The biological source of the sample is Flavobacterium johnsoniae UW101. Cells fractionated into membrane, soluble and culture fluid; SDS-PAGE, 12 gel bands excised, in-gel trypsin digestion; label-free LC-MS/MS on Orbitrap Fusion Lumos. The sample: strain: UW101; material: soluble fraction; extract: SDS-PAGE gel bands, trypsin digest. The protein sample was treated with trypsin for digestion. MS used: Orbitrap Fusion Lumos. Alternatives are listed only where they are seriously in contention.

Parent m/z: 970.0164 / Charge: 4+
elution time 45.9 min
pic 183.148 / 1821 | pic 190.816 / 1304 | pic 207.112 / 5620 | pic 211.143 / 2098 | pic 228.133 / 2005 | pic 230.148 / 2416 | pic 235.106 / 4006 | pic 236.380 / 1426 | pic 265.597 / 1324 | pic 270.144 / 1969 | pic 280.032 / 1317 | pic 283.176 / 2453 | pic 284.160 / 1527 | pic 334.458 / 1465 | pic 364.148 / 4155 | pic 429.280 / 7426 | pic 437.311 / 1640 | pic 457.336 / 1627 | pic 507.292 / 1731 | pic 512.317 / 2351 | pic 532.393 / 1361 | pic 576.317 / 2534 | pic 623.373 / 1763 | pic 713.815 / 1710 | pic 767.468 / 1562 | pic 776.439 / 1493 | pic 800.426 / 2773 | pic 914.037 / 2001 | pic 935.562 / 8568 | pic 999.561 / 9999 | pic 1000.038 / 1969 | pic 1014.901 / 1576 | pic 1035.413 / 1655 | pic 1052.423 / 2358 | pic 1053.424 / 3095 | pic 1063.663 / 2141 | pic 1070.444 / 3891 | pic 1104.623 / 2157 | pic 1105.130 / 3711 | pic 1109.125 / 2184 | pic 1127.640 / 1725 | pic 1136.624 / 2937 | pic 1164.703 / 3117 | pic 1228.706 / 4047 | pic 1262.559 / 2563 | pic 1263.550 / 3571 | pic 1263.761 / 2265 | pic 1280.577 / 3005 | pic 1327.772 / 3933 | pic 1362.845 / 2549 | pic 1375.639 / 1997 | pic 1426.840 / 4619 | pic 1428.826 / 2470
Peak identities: 429.28 [y4+], 576.32 [y5+ +M[Oxidation]], 999.56 [y10+], 1228.71 [y12+ +TK], 1327.77 [y13+ +V], 1426.84 [y14+ +V], 914.04 [y18++], 1136.62 [y23++], 235.11 [b2+ +SF], 364.15 [b3+ +E], 1070.44 [b10+], 1280.58 [b12+ +PL], 512.32 [y5-CH4SO+], 935.56 [y10-CH4SO+], 1063.66 [y11-CH4SO+], 1164.70 [y12-CH4SO+], 1362.85 [y14-CH4SO+], 1104.62 [y23-CH4SO++], 1052.42 [b10-H2O+], 1053.42 [b10-NH3+], 1262.56 [b12-H2O+], 1263.55 [b12-NH3+], 1375.64 [b13-H2O+], 207.11 [a2+], 183.15 [internal PL-CO], 211.14 [internal PL], 228.13 [internal VGA], 230.15 [internal TK], 283.18 [internal PGK], 437.31 [internal PLLI], 1105.13 [y23-CH4SO++ isotope]
Best candidate: SFEFTNTGDAPLLIVGAESTLSSIVVTKPAAAIM[Oxidation]PGKK
Chance of being right: 90%
Elemental formula: C174H286N42O55S
Theoretical neutral mass: 3876.0594 Da
Mass error: -5.9 ppm
Matched intensity: 74%
Cleavages seen: 12 of 37
Organism: Flavobacterium johnsoniae
Neutral mass: 3876.036 Da
Order taken from the database: S1-F2, F4-A10, P11-L12, L13-V15, G16-T20, L21-I24, T27-K28, P29-I33, P35-K38